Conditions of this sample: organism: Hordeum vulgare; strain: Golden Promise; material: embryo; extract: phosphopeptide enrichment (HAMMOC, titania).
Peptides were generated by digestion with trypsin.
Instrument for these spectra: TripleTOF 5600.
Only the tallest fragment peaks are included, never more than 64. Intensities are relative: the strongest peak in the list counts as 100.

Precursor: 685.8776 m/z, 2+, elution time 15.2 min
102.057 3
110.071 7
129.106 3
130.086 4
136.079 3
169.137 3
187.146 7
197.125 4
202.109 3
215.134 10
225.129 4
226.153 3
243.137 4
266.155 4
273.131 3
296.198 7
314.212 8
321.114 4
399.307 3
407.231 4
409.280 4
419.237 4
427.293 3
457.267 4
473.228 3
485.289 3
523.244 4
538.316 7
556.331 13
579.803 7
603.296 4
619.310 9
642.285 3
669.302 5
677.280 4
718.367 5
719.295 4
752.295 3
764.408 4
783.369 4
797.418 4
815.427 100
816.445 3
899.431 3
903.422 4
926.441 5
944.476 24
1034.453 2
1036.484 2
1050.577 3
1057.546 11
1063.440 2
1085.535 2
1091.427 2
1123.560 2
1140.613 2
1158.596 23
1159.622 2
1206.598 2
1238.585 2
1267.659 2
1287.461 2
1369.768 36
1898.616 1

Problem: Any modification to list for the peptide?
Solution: Negative.

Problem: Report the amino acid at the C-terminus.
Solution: K, that is, lysine.

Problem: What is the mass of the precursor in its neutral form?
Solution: That works out to 1369.741 Da: (m/z − 1.00728) × 2.

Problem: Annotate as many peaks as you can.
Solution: y6 at 619.310 | y7 +V at 718.367 | y8 +P at 815.427 | y9 +E at 944.476 | y10 +L at 1057.546 | y11 +T at 1158.596 | y11²⁺ at 579.803 | b3 +LVT at 314.212 | b4 +L at 427.293 | b5 +E at 556.331 | y1-NH3 at 130.086 | y8-H2O at 797.418 | y9-H2O at 926.441 | b3-H2O at 296.198 | b4-H2O at 409.280 | b5-H2O at 538.316

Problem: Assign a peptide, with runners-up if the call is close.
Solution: LVTLEPVSGQAEK
Match confidence: very strong, 99%

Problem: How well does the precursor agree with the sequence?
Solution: The deviation from the calculated m/z of 685.8799 is -3.4 ppm.

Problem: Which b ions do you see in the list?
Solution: b3, b4 and b5.

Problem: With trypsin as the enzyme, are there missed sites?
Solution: Missed sites: 0.

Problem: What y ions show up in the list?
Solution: y6, y7, y8, y9, y10 and y11.